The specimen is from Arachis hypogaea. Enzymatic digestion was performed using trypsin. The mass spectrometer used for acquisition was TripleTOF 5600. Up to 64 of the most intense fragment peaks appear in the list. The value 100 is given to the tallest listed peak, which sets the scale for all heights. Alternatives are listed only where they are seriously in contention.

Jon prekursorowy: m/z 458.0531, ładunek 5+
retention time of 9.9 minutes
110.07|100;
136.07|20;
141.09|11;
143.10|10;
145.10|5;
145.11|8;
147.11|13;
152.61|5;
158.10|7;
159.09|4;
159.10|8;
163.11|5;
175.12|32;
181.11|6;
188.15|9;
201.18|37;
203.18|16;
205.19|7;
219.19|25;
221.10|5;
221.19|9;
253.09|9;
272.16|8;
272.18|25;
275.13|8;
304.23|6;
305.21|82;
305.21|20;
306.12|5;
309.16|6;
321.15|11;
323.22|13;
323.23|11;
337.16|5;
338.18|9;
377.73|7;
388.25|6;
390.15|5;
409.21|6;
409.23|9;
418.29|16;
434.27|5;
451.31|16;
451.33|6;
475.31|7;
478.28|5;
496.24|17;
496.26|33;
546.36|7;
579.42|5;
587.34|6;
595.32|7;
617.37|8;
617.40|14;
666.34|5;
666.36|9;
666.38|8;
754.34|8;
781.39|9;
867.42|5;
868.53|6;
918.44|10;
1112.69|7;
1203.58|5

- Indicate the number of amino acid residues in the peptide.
  The peptide is 19 residues long.

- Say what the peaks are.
  175.12 y1 +R, 338.18 y2 +Y, 496.24 y4 +SA, 595.32 y5 +V, 666.36 y6 +A, 781.39 y7 +D, 918.44 y8 +H, 418.29 b1 +[+304.2054]-L, 475.31 b2 +G, 546.36 b3 +A, 617.40 b4 +A, 377.73 b5^2+ +H, 434.27 b6^2+ +L, 158.10 y1-NH3, 321.15 y2-NH3, 337.16 int GAAH, 390.15 int HHD, 110.07 immonium H, 136.07 immonium Y, 305.21 tag ion

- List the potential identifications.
  [+304.2054]-LGAAHLGLGHHHDAVSAYR
Estimated confidence: 99%
Not ruled out: none in contention